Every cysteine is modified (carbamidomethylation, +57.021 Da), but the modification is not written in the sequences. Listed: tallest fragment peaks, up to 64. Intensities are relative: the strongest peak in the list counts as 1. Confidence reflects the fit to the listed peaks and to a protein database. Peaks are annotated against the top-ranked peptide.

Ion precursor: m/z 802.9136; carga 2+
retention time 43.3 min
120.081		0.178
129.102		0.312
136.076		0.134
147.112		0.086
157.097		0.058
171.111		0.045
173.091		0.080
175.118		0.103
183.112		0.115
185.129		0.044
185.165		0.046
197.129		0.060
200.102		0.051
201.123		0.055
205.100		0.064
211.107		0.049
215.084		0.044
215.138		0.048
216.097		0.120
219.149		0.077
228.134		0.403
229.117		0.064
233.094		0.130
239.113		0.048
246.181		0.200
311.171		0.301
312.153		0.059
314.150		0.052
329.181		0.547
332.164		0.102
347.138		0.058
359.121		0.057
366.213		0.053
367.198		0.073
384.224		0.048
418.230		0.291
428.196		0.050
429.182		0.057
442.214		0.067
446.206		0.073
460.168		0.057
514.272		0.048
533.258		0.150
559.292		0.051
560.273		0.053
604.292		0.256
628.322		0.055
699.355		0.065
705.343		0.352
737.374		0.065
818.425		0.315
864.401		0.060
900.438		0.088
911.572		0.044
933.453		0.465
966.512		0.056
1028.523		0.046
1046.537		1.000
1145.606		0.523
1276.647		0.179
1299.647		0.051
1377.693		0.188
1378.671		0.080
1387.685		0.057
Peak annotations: 129.102 [y1-H2O], 147.112 [y1], 173.091 [TA internal], 197.129 [LT-H2O internal], 201.123 [LD-CO internal], 205.100 [TM-CO internal], 211.107 [b2-NH3], 215.084 [TM-H2O internal], 215.138 [LT internal], 216.097 [NT internal], 228.134 [b2], 229.117 [LD internal], 233.094 [TM internal], 246.181 [y2], 311.171 [b3-H2O], 312.153 [b3-NH3], 329.181 [b3], 332.164 [TMV internal], 347.138 [NTM internal], 359.121 [ADGD internal], 418.230 [y4], 442.214 [b4-H2O], 446.206 [NTMV internal], 533.258 [y5], 559.292 [b5], 604.292 [y6], 705.343 [y7], 818.425 [y8], 933.453 [y9], 1028.523 [y10-H2O], 1046.537 [y10], 1145.606 [y11], 1276.647 [y12], 1377.693 [y13]
Possible identities:
1) LNTMVLDLTADGDVK, secure
Calculated mass: 1603.8127 Da
Precursor error: -0.0 ppm
Matched intensity: 77%
Bond coverage: 12 of 14
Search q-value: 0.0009
Protein match: Pyridine nucleotide-disulfide oxidoreductase (HMP0721_2297, E6MJW2)
Position in protein: 80-94
Taxon: Pseudoramibacter alactolyticus
Neutral mass: 1603.813 Da

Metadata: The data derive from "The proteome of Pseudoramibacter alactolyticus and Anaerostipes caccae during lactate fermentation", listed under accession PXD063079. Species in the dataset: Anaerostipes caccae and Pseudoramibacter alactolyticus. Experimental condition: material: cells; time: mid-exponential phase. Digestion of the proteins employed trypsin. Note that the data were acquired on Q Exactive with HCD fragmentation.